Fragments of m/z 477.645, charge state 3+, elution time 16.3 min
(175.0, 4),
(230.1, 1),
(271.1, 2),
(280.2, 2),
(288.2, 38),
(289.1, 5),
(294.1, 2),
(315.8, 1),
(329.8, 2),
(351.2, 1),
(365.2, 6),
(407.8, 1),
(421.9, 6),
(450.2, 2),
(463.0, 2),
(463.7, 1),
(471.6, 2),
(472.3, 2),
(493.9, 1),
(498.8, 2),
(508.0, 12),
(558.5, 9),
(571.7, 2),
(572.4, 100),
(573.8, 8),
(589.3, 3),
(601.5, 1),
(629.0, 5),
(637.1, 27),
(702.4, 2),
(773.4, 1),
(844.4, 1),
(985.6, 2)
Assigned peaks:
y(1)+ +R 175.0
y(2)+ +I 288.2
y(5)+ +TAE 589.3
y(6)+ +I 702.4
y(8)+ +AA 844.4
b(3)++ +[TMT6plex]-K[TMT6plex]AA 365.2
b(4)++ +I 421.9
b(5)++ +T 472.3
b(6)++ +A 508.0
b(7)++ +E 572.4
b(8)++ +I 629.0
y(2)-NH3+ 271.1
b(6)-H2O++ 498.8
Interpretation: [TMT6plex]-K[TMT6plex]AAITAEIR (0.99)
Mods: a TMT 6/10/11-plex tag on the N-terminus and a TMT 6/10/11-plex tag on K1; Chemical formula: C58[13C]8H117N15[15N]2O17; Intensity explained: 71%; Bond coverage: 7 of 8; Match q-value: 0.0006; Source protein: Large ribosomal subunit protein uL15 (rplO, P02413); Protein positions: 70-78; Taxon: Escherichia coli; Measured neutral mass: 1429.913 Da; Residues whose order the peaks leave open: none

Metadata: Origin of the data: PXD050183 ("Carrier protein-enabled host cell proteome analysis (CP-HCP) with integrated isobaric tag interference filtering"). Organism: Escherichia coli. Experimental condition: strain: DH5-alpha; material: cell lysate digest; medium: LB broth. The proteins underwent trypsin digestion. How were the spectra acquired? On Orbitrap Fusion, using CID. MS2 resolution: low (0.5 m/z tolerance).